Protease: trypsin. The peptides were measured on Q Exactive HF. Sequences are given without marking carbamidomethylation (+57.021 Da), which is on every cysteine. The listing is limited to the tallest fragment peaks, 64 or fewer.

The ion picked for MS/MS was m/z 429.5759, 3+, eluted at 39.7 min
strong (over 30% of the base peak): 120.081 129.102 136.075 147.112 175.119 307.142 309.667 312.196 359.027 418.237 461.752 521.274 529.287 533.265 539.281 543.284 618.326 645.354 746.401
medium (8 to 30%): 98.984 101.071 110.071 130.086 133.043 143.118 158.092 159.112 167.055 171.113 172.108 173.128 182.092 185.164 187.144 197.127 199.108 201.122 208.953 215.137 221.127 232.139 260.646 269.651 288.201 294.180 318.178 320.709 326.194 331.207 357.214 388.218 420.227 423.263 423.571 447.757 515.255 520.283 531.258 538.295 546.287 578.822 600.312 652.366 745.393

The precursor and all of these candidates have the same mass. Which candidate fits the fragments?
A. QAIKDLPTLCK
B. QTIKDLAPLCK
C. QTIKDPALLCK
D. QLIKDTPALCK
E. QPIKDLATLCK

(A)

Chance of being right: 99%
Peak annotations: y1-18 (129.102); y5 (618.326); b5-17 (539.281); y4 (521.274); y5^2+ (309.667); y2 (307.142); y1 (147.112); y3 (420.227); y5-18 (600.312); b6-17 (652.366); y1-17 (130.086); b6-18^2+ (326.194); b2-18 (182.092); imm(C(cam)) (133.043); b5-18 (538.295); a1 (101.071); int. IKD (357.214); b5-18^2+ (269.651); prec-18^3+ (423.571); a2 (172.108)